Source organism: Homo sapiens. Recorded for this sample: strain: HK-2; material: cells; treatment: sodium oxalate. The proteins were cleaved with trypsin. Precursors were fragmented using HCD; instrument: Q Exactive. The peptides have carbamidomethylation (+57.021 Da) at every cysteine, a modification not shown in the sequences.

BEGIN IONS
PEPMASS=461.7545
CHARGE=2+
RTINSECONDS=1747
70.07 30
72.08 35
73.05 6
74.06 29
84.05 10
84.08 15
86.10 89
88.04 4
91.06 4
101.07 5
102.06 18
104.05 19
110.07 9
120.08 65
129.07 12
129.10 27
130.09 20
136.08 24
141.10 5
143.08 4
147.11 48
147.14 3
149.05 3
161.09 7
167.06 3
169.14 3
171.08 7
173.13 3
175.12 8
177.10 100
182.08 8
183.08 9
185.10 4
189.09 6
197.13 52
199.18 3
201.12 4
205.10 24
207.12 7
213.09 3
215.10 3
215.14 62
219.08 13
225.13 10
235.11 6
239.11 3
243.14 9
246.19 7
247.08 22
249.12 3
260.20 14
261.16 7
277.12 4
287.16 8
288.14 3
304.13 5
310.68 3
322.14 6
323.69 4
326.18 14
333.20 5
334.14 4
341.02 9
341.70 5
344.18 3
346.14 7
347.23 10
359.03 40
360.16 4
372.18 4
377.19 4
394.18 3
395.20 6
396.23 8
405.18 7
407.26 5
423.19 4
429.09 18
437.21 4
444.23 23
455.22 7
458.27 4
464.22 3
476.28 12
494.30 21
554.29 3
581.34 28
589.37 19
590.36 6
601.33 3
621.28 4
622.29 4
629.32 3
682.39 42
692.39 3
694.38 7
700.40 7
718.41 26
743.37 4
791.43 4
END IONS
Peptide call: GFEIETVK [near certain, 98%]
Precursor mass error: +14.8 ppm; Bonds covered: 6 of 7; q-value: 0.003; Protein match: Asparagine synthetase [glutamine-hydrolyzing] (ASNS, P08243); Residues: 225-232; Protein's organism: Homo sapiens; Observed mass: 921.494 Da; Stretches of unproven order: G1-F2
Fragment assignments: y_1 (147.11), y_2 (246.19), y_3 (347.23), y_4 (476.28), y_5 (589.37), y_6 (718.41), b_2 (205.10), b_3 (334.14), y_1-H2O (129.10), y_1-NH3 (130.09), y_4-H2O (458.27), y_6-H2O (700.40), a_2 (177.10), internal IET-H2O (326.18), internal IET (344.18), immonium V (72.08), immonium T (74.06), immonium E-H2O (84.05), immonium K-NH3 (84.08), immonium L/I (86.10), immonium E (102.06), immonium F (120.08)